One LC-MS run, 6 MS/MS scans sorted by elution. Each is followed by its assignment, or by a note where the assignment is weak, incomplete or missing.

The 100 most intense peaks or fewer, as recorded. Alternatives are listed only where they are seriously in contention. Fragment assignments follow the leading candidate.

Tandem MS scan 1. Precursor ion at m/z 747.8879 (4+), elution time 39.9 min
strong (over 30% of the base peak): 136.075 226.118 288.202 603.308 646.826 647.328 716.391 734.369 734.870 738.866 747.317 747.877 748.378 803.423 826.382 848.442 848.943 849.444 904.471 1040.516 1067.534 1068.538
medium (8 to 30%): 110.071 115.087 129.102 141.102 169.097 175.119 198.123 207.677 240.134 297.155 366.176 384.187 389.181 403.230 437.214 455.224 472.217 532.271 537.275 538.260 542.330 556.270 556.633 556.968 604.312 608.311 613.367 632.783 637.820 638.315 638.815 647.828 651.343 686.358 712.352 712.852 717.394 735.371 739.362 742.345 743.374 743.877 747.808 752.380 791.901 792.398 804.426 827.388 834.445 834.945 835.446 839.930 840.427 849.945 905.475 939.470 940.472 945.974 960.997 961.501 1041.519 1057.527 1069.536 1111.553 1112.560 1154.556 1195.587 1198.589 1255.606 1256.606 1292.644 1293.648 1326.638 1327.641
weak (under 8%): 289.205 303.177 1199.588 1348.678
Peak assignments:
175.119,y1
288.202,y2
403.230,y3
532.271,y4
603.308,y5
716.391,y6
803.423,y7
904.471,y8
1067.534,y9
1195.587,y10
1292.644,y11
646.826,y11 2+
542.330,b5
613.367,b6
1057.527,b10
1348.678,b12
743.374,b13 2+
791.901,b14 2+
848.442,b15 2+
960.997,b17 2+
637.820,y11-H2O 2+
638.315,y11-NH3 2+
734.369,b13-H2O 2+
839.930,b15-NH3 2+
198.123,int(PQ-CO)
226.118,int(PQ)
389.181,int(PQY)
110.071,imm. H
136.075,imm. Y
289.205,y2 M+1
604.312,y5 M+1
638.815,y11-NH3 2+ M+1
647.328,y11 2+ M+1
647.828,y11 2+ M+2
717.394,y6 M+1
734.870,b13-H2O 2+ M+1
735.371,b13-H2O 2+ M+2
743.877,b13 2+ M+1
792.398,b14 2+ M+1
804.426,y7 M+1
840.427,b15-NH3 2+ M+1
848.943,b15 2+ M+1
849.444,b15 2+ M+2
849.945,b15 2+ M+3
905.475,y8 M+1
961.501,b17 2+ M+1
1068.538,y9 M+1
1069.536,y9 M+2
1293.648,y11 M+1
What it could be:
1. KAQTLASNQDYKHPLPQYTSLAEDLR with an M+1 precursor (confidence 0.99)
Molecular formula: C131H207N37O43
Explained intensity: 54%
Organism: Homo sapiens
Observed mass: 2987.522 Da (M+1 peak)

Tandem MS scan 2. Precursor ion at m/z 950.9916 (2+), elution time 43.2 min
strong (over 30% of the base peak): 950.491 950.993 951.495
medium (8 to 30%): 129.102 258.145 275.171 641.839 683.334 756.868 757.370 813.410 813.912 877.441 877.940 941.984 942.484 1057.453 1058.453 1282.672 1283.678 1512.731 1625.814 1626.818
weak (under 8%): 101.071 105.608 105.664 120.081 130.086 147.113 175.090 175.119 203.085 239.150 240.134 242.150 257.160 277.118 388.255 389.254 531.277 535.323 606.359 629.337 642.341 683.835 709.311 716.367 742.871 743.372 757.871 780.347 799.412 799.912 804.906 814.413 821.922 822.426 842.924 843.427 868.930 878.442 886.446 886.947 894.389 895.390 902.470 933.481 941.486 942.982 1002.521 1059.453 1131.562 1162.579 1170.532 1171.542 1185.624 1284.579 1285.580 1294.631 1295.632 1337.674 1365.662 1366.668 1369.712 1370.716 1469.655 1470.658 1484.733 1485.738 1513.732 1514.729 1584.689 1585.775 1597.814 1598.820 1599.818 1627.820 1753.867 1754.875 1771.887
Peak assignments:
147.113,y1
275.171,y2
388.255,y3
535.323,y4
606.359,y5
1282.672,y10
641.839,y10 2+
1369.712,y11
1484.733,y12
742.871,y12 2+
1585.775,y13
842.924,y14 2+
1771.887,y15
886.446,y15 2+
531.277,b5
1002.521,b9
1131.562,b10
1294.631,b11
1365.662,b12
683.334,b12 2+
1512.731,b13
756.868,b13 2+
1625.814,b14
813.410,b14 2+
1753.867,b15
877.441,b15 2+
129.102,y1-H2O
130.086,y1-NH3
257.160,y2-H2O
258.145,y2-NH3
868.930,b15-NH3 2+
1337.674,a12
1597.814,a14
941.486,precursor-H2O 2+
941.984,precursor-NH3 2+
950.491,precursor 2+
242.150,int(LQ)
101.071,imm. Q
120.081,imm. F
389.254,y3 M+1
642.341,y10 2+ M+1
683.835,b12 2+ M+1
743.372,y12 2+ M+1
757.370,b13 2+ M+1
757.871,b13 2+ M+2
813.912,b14 2+ M+1
814.413,b14 2+ M+2
843.427,y14 2+ M+1
877.940,b15 2+ M+1
878.442,b15 2+ M+2
886.947,y15 2+ M+1
942.484,precursor-NH3 2+ M+1
942.982,precursor-NH3 2+ M+2
950.993,precursor 2+ M+1
951.495,precursor 2+ M+2
1283.678,y10 M+1
1295.632,b11 M+1
1366.668,b12 M+1
1370.716,y11 M+1
1485.738,y12 M+1
1513.732,b13 M+1
1514.729,b13 M+2
1598.820,a14 M+1
1599.818,a14 M+2
1626.818,b14 M+1
1627.820,b14 M+2
1754.875,b15 M+1
What it could be:
1. KSVTDSIRDEYAFLQK with an M+1 precursor (confidence 0.99)
Molecular formula: C84H134N22O28
Explained intensity: 84%
Organism: Homo sapiens
Observed mass: 1899.969 Da (M+1 peak)

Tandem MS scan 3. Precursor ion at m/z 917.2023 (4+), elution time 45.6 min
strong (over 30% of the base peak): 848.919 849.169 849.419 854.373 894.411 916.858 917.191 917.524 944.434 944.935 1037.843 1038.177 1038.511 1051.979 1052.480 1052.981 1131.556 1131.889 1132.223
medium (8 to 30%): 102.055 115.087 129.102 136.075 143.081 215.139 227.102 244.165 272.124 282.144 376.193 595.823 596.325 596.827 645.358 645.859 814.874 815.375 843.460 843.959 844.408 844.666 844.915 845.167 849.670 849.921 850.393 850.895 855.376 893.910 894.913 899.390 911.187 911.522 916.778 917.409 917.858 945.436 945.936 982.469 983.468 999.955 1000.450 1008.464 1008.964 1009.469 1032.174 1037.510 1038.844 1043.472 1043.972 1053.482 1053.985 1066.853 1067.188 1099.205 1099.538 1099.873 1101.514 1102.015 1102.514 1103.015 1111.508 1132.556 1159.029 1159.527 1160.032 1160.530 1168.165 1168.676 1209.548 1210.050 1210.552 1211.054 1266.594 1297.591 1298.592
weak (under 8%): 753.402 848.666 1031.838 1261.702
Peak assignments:
376.193,y4
854.373,y8
982.469,y9
1111.508,y10
1297.591,y11
814.874,y14 2+
850.393,y15 2+
893.910,y16 2+
944.434,y17 2+
1008.464,y18 2+
1051.979,y19 2+
1101.514,y20 2+
1159.029,y21 2+
1209.548,y22 2+
1037.510,y29 3+
848.666,y32 4+
143.081,b2
272.124,b3
999.955,y18-NH3 2+
1043.472,y19-NH3 2+
115.087,a2
282.144,int(PPS)
102.055,imm. E
815.375,y14 2+ M+1
848.919,y32 4+ M+1
849.169,y32 4+ M+2
849.419,y32 4+ M+3
850.895,y15 2+ M+1
855.376,y8 M+1
894.411,y16 2+ M+1
894.913,y16 2+ M+2
944.935,y17 2+ M+1
945.436,y17 2+ M+2
945.936,y17 2+ M+3
983.468,y9 M+1
1000.450,y18-NH3 2+ M+1
1008.964,y18 2+ M+1
1009.469,y18 2+ M+2
1037.843,y29 3+ M+1
1038.177,y29 3+ M+2
1038.511,y29 3+ M+3
1043.972,y19-NH3 2+ M+1
1052.480,y19 2+ M+1
1052.981,y19 2+ M+2
1053.482,y19 2+ M+3
1102.015,y20 2+ M+1
1102.514,y20 2+ M+2
1103.015,y20 2+ M+3
1159.527,y21 2+ M+1
1160.032,y21 2+ M+2
1160.530,y21 2+ M+3
1210.050,y22 2+ M+1
1210.552,y22 2+ M+2
1211.054,y22 2+ M+3
1298.592,y11 M+1
What it could be:
1. AAEPPSPPGKVTLTDVSQTSASLMWEKPEHDGGSR with an M+3 precursor (confidence 0.99)
Molecular formula: C157H248N44O55S
Explained intensity: 59%
Organism: Homo sapiens
Observed mass: 3664.780 Da (M+3 peak)

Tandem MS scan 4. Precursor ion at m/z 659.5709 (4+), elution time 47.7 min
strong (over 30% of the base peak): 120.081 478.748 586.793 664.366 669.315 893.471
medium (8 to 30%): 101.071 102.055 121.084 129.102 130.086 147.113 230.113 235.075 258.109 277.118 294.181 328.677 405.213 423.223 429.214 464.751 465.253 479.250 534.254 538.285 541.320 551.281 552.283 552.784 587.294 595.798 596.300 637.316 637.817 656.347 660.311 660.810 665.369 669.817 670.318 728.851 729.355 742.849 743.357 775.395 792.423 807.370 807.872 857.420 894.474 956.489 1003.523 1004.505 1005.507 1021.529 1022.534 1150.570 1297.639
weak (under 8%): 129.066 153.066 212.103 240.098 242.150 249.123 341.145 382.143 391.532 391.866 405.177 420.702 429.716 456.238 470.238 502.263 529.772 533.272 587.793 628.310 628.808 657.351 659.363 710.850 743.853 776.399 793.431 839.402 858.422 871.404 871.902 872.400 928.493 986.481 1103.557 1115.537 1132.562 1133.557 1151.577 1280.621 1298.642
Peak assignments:
147.113,y1
294.181,y2
423.223,y3
551.281,y4
664.366,y5
792.423,y6
893.471,y7
1021.529,y8
1150.570,y9
1297.639,y10
541.320,b6
656.347,b7
328.677,b7 2+
857.420,b9
429.214,b9 2+
956.489,b10
478.748,b10 2+
1103.557,b11
552.283,b11 2+
595.798,b12 2+
669.315,b13 2+
742.849,b14 2+
807.370,b15 2+
871.404,b16 2+
129.102,y1-H2O
130.086,y1-NH3
405.213,y3-H2O
533.272,y4-H2O
534.254,y4-NH3
775.395,y6-NH3
1003.523,y8-H2O
1004.505,y8-NH3
502.263,y8-H2O 2+
1132.562,y9-H2O
1280.621,y10-NH3
839.402,b9-H2O
420.702,b9-NH3 2+
470.238,b10-NH3 2+
586.793,b12-H2O 2+
928.493,a10
129.066,int(AG)
212.103,int(QT-H2O)
230.113,int(QT)
235.075,int(SM(ox))
240.098,int(EQ-H2O)
242.150,int(QI)
249.123,int(FE-CO)
258.109,int(EQ)
277.118,int(FE)
382.143,int(FSM(ox))
405.177,int(FEQ)
101.071,imm. Q
102.055,imm. E
120.081,imm. F
121.084,imm. F M+1
429.716,b9 2+ M+1
479.250,b10 2+ M+1
552.784,b11 2+ M+1
587.294,b12-H2O 2+ M+1
587.793,b12-H2O 2+ M+2
596.300,b12 2+ M+1
657.351,b7 M+1
665.369,y5 M+1
669.817,b13 2+ M+1
670.318,b13 2+ M+2
743.357,b14 2+ M+1
743.853,b14 2+ M+2
776.399,y6-NH3 M+1
793.431,y6 M+1
807.872,b15 2+ M+1
858.422,b9 M+1
871.902,b16 2+ M+1
872.400,b16 2+ M+2
894.474,y7 M+1
1005.507,y8-NH3 M+1
1022.534,y8 M+1
1133.557,y9-H2O M+1
1151.577,y9 M+1
1298.642,y10 M+1
What it could be:
1. KRAGGAN(deam)SNVFSM(ox)FEQTQIQEFK with an M+1 precursor (confidence 0.90)
Molecular formula: C114H176N32O38S
Explained intensity: 87%
Organism: Homo sapiens
Observed mass: 2634.254 Da (M+1 peak)

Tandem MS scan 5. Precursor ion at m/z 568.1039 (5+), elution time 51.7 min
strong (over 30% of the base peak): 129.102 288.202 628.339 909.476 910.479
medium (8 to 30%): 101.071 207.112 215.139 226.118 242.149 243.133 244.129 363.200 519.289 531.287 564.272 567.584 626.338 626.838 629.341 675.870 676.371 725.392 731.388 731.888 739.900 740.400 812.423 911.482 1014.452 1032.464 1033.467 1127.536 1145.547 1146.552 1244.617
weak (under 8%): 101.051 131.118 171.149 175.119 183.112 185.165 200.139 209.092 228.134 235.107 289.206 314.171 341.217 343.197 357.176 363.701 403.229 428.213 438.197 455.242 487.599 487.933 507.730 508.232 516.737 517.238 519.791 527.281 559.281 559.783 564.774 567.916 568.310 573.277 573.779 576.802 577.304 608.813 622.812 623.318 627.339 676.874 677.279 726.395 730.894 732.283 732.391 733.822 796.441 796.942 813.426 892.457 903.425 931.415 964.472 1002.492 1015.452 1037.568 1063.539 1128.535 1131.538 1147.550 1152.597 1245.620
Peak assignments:
175.119,y1
288.202,y2
403.229,y3
531.287,y4
628.339,y5
725.392,y6
363.200,y6 2+
812.423,y7
909.476,y8
455.242,y8 2+
1037.568,y9
519.289,y9 2+
1152.597,y10
576.802,y10 2+
626.338,y11 2+
675.870,y12 2+
739.900,y13 2+
796.441,y14 2+
243.133,b2
357.176,b3
732.283,b6
931.415,b8
1032.464,b9
516.737,b9 2+
1145.547,b10
573.277,b10 2+
1244.617,b11
622.812,b11 2+
892.457,y8-NH3
730.894,y13-H2O 2+
731.388,y13-NH3 2+
1014.452,b9-H2O
507.730,b9-H2O 2+
1127.536,b10-H2O
564.272,b10-H2O 2+
215.139,a2
903.425,a8
200.139,int(KA)
226.118,int(PQ)
228.134,int(QV)
242.149,int(LQ)
244.129,int(DK)
314.171,int(VVD)
341.217,int(VLQ)
343.197,int(VDK)
428.213,int(DKPS)
438.197,int(PPQD)
101.071,imm. Q
289.206,y2 M+1
363.701,y6 2+ M+1
508.232,b9-H2O 2+ M+1
517.238,b9 2+ M+1
519.791,y9 2+ M+1
564.774,b10-H2O 2+ M+1
573.779,b10 2+ M+1
577.304,y10 2+ M+1
623.318,b11 2+ M+1
626.838,y11 2+ M+1
627.339,y11 2+ M+2
629.341,y5 M+1
676.371,y12 2+ M+1
676.874,y12 2+ M+2
726.395,y6 M+1
731.888,y13-NH3 2+ M+1
732.391,y13-NH3 2+ M+2
740.400,y13 2+ M+1
796.942,y14 2+ M+1
813.426,y7 M+1
910.479,y8 M+1
911.482,y8 M+2
1015.452,b9-H2O M+1
1033.467,b9 M+1
1128.535,b10-H2O M+1
1146.552,b10 M+1
1147.550,b10 M+2
1245.620,b11 M+1
What it could be:
1. IENMEDKATLVLQVVDKPSPPQDLR with an M+1 precursor (confidence 0.99)
Molecular formula: C123H207N33O41S
Explained intensity: 86%
Organism: Homo sapiens
Observed mass: 2835.483 Da (M+1 peak)

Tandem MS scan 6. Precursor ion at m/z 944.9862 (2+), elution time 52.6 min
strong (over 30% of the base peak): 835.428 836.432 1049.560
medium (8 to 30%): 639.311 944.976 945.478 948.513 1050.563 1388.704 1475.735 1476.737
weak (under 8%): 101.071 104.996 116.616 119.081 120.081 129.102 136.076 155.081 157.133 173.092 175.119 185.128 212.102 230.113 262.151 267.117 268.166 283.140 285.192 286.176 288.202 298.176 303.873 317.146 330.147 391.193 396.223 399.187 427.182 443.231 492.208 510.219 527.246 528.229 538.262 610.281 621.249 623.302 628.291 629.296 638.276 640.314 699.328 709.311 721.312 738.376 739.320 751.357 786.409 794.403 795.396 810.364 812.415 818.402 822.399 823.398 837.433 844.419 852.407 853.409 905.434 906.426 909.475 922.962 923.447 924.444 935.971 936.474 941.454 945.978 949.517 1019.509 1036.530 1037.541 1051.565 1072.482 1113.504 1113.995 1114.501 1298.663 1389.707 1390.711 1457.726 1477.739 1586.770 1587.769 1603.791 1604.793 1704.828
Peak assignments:
175.119,y1
262.151,y2
391.193,y3
538.262,y4
639.311,y5
738.376,y6
835.428,y7
948.513,y8
1049.560,y9
1388.704,y12
1475.735,y13
1603.791,y14
1704.828,y15
185.128,b2
286.176,b3
941.454,b9
818.402,y7-NH3
1457.726,y13-H2O
1586.770,y14-NH3
844.419,y15-NH3 2+
268.166,b3-H2O
396.223,b4-H2O
709.311,b7-H2O
822.399,b8-H2O
923.447,b9-H2O
1036.530,b10-H2O
157.133,a2
935.971,precursor-H2O 2+
936.474,precursor-NH3 2+
155.081,int(AT-H2O)
173.092,int(AT)
212.102,int(TQ-H2O)
230.113,int(TQ)
298.176,int(PVT)
317.146,int(TQS)
427.182,int(SN(-nh3)EI)
101.071,imm. Q
120.081,imm. F
640.314,y5 M+1
823.398,b8-H2O M+1
836.432,y7 M+1
837.433,y7 M+2
924.444,b9-H2O M+1
949.517,y8 M+1
1037.541,b10-H2O M+1
1050.563,y9 M+1
1051.565,y9 M+2
1389.707,y12 M+1
1390.711,y12 M+2
1476.737,y13 M+1
1477.739,y13 M+2
1587.769,y14-NH3 M+1
1604.793,y14 M+1
What it could be:
1. LATQSN(-nh3)EITIPVTFESR (confidence 0.70)
Observed mass: 1887.958 Da

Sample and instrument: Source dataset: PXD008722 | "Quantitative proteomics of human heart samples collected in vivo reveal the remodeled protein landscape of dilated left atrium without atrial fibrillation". Origin (species): Homo sapiens. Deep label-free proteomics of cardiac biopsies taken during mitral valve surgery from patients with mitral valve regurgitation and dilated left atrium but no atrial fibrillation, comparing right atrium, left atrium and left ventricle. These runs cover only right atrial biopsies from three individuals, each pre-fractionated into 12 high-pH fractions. The peptides result from digestion with trypsin. The peptide ions were fragmented by HCD; the mass spectrometer was Q Exactive.